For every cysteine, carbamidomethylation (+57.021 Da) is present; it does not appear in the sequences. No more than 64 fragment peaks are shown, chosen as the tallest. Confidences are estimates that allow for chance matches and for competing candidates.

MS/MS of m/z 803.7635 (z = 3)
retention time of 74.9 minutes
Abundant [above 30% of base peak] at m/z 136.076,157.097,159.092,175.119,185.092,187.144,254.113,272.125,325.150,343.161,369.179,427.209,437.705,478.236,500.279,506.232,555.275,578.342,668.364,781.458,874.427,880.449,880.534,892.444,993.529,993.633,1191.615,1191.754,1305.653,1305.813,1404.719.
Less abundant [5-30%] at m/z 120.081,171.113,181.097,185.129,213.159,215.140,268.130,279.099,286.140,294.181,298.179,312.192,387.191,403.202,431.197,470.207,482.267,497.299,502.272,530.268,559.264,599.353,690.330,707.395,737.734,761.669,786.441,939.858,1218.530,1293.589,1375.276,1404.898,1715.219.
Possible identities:
1) PSSAYPSTTIVNPTIVLLQHN[Deamidated]R [85%]
Formula: C107H173N29O34 | Calculated monoisotopic mass: 2408.2700 Da | Backbone bonds with an ion: 7 of 21 | Observed mass: 2408.269 Da
Ions assigned: 136.076 Y immonium | 157.097 a2+ | 175.119 y1+ | 185.092 b2+ | 254.113 b3-H2O+ | 268.130 int. PST-H2O | 272.125 b3+ | 286.140 int. PST | 294.181 int. PTI-H2O | 312.192 int. PTI | 325.150 b4-H2O+ | 343.161 b4+ | 387.191 int. PSTT | 427.209 y3+ | 497.299 y8++ | 506.232 b5+

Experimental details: Sample: Homo sapiens. Sample conditions: clinical group: histologically normal; time: adult; material: colon; extract: SDS-PAGE gel protein fractionation; method: gel fractionation, LTQ Orbitrap Elite; fraction: 08. Peptides were produced with trypsin as the protease. Peptides were fragmented with HCD.